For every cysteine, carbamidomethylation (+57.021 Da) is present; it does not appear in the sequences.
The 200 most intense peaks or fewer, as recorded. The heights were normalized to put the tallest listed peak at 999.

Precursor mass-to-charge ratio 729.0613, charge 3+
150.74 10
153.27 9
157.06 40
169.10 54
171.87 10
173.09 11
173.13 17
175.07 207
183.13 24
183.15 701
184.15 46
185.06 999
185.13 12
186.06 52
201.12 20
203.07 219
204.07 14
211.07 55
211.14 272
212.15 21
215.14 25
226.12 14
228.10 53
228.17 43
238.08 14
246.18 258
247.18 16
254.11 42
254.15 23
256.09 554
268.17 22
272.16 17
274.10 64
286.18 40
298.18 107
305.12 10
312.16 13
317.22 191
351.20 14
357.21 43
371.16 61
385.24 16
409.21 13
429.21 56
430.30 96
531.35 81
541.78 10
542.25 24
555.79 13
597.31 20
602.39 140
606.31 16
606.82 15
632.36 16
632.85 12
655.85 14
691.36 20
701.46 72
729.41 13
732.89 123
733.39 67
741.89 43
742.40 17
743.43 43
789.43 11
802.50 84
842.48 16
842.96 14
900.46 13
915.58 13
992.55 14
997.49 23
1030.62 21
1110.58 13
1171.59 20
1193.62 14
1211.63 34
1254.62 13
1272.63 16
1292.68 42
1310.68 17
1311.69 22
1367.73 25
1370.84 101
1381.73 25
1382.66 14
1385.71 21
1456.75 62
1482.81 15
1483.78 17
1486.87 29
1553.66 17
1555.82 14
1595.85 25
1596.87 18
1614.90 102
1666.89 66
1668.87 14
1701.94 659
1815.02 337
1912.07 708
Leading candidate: DSAPLSEDALRDLTVATLAVK [99%]
Chemical formula: C94H161N25O34; Precursor mass error: -0.8 ppm; Matched intensity: 82%; Cleavages seen: 15 of 20; Species: Verticillium dahliae; Measured neutral mass: 2184.162 Da; Residues the ladder does not order: D1-S2, A9-R11, D12-L13, V20-K21
Assignments: AP internal = 169.10, AT internal = 173.09, LS-CO internal = 173.13, a2 = 175.07, PL-CO internal = 183.15, PL-CO internal isotope = 184.15, b2-H2O = 185.06, AL internal = 185.13, b2-H2O isotope = 186.06, LS internal = 201.12, b2 = 203.07, b2 isotope = 204.07, PL internal = 211.14, PL internal isotope = 212.15, LT internal = 215.14, y2-H2O = 228.17, y2 = 246.18, y2 isotope = 247.18, TVA-H2O internal = 254.15, b3-H2O = 256.09, ATL-H2O internal = 268.17, TVA internal = 272.16, b3 = 274.10, ATL internal = 286.18, PLS internal = 298.18, y3 = 317.22, ATLA internal = 357.21, b4 = 371.16, LTVA internal = 385.24, y4 = 430.30, y5 = 531.35, PLSED internal = 542.25, y6 = 602.39, y7 = 701.46, y14++ = 743.43, y8 = 802.50, y16-NH3++ = 842.96, y10 = 1030.62, y13 = 1370.84, y15 = 1614.90, y16 = 1701.94, y17 = 1815.02, y18 = 1912.07

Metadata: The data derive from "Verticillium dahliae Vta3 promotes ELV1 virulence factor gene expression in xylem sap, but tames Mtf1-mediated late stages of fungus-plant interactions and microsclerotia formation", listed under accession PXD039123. The biological source of the sample is Verticillium dahliae JR2. Experimental condition: strain: JR2; material: mycelium; medium: potato dextrose medium; time: 5 days growth; extract: GFP-Trap pull-down eluate. Proteolytic enzyme: trypsin. The instrument used was Q Exactive HF. Multiply charged fragments may be listed at their singly charged m/z, since the data were charge-deconvoluted.